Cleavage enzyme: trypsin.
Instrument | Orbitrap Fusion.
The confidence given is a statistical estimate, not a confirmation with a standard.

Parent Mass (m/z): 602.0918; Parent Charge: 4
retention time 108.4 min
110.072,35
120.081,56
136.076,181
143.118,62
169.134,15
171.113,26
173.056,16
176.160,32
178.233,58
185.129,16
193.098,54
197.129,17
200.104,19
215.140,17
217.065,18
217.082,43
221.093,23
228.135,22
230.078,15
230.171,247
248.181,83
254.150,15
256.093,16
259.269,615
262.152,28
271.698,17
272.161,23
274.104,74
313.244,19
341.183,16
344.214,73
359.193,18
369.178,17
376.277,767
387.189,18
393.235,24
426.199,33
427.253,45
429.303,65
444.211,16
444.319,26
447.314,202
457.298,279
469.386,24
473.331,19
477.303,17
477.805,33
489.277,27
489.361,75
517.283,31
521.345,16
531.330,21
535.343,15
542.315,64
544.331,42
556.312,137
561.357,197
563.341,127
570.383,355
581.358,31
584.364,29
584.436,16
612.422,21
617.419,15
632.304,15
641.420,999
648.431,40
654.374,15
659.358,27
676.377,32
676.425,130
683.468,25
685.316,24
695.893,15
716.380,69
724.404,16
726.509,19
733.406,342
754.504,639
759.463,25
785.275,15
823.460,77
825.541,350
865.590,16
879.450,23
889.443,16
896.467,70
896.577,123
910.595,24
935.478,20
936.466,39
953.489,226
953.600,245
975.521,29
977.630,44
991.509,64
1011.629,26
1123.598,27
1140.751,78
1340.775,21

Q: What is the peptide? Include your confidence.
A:
1) (tmt)-NIIALAAGITDGLGYGDNAK(tmt) 0.99

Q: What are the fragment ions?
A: 136.076 imm. Y; 143.118 internal GI-CO; 171.113 internal GI; 173.056 internal DG; 185.129 internal IA; 193.098 internal GY-CO; 197.129 internal IT-H2O; 200.104 internal AAG; 215.140 internal IT; 217.082 internal TD; 221.093 internal GY; 228.135 internal GLG; 230.078 internal DN; 230.171 tag ion; 254.150 internal GIT-H2O; 256.093 internal TDG-H2O; 272.161 internal GIT; 274.104 internal TDG; 344.214 b1+; 376.277 y1+; 387.189 internal GITD; 429.303 a2+; 447.314 y2+; 457.298 b2+; 544.331 y3-NH3+; 561.357 y3+; 570.383 b3+; 641.420 b4+; 659.358 y4-NH3+; 716.380 y5-NH3+; 726.509 a5+; 733.406 y5+; 754.504 b5+; 825.541 b6+; 879.450 y6-NH3+; 896.467 y6+; 896.577 b7+; 935.478 y7-H2O+; 936.466 y7-NH3+; 953.489 y7+; 953.600 b8+; 1123.598 y9+

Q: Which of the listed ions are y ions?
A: y1, y2, y3, y5, y6, y7 and y9.

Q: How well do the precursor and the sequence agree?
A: The theoretical m/z is 602.0915, which gives an error of +0.5 ppm.